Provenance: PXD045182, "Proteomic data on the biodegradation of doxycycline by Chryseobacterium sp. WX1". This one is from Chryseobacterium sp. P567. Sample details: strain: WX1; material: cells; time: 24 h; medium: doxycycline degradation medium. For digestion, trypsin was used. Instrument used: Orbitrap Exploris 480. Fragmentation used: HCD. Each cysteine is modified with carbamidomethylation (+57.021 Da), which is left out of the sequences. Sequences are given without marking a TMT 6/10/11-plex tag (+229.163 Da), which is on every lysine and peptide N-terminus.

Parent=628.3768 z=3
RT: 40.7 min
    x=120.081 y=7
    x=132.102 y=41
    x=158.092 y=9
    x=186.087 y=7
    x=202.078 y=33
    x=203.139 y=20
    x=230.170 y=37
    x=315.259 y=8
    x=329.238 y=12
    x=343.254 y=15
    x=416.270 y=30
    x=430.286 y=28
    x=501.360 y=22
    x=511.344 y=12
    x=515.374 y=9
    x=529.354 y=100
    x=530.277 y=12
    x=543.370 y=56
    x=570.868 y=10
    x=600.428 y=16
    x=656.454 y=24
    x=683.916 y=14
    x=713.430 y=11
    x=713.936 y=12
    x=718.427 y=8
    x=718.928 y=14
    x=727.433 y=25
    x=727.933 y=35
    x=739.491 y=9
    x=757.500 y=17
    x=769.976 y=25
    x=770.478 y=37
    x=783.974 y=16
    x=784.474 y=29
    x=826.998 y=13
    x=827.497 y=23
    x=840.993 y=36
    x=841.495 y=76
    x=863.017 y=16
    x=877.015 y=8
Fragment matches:
* 132.10 = y1
* 203.14 = y2
* 343.25 = b1
* 430.29 = b2
* 543.37 = b3
* 656.45 = b4
* 757.50 = b5
* 570.87 = b8++
* 683.92 = b10++
* 727.43 = b11++
* 783.97 = b12++
* 840.99 = b13++
* 739.49 = b5-H2O
* 718.43 = b11-H2O++
* 315.26 = a1
* 515.37 = a3
* 230.17 = cleaved tag
* 718.93 = b11-H2O++ M+1
* 727.93 = b11++ M+1
* 784.47 = b12++ M+1
Proposed sequence: LSIITINRPESLNAL, low, 50% or ISIITINRPESLNAL, low, 50%
I/L variants: identical fragment masses.
Neutral mass: 1882.109 Da